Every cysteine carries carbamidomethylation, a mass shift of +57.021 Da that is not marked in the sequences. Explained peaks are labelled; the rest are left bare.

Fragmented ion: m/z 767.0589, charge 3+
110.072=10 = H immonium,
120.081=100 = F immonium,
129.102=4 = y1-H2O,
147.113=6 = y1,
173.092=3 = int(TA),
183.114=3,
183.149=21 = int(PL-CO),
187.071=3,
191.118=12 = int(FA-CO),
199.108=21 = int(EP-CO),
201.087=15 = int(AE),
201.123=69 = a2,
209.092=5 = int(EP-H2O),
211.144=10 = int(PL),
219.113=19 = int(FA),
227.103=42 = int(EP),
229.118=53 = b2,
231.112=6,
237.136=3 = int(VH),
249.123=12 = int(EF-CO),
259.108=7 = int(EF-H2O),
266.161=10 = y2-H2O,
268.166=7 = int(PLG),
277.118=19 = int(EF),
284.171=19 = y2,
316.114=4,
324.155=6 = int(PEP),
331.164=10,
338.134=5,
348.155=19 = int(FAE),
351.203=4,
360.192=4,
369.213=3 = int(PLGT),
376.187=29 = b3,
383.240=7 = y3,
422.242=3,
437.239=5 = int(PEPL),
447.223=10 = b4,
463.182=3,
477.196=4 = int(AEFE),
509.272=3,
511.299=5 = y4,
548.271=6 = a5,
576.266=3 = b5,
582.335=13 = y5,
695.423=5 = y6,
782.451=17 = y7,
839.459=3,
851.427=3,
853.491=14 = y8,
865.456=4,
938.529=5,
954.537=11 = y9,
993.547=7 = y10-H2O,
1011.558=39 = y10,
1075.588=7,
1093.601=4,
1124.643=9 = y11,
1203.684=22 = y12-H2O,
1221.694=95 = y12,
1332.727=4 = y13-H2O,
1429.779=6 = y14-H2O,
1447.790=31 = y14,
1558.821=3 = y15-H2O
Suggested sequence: DLFAEFEPEPLGTASLAQVHK (confidence 99%)
Theoretical neutral mass: 2298.1532 Da; Mass error: +0.7 ppm; Matched intensity: 92%; Bonds covered: 17 of 20; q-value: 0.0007; Precursor neutral mass: 2298.155 Da; Residues whose order the peaks leave open: D1-L2, F6-E7, P8-E9

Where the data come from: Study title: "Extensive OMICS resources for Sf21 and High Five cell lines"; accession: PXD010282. The study's record names Spodoptera frugiperda and Trichoplusia ni. The sample: strain: Sf21; material: cells; extract: tryptic peptides, high pH reversed-phase prefractionated; method: MaxQuant Andromeda peak list, HCD FTMS. The peptides result from digestion with trypsin. Fragment m/z values are singly charged equivalents where a charge could be assigned, and as recorded otherwise.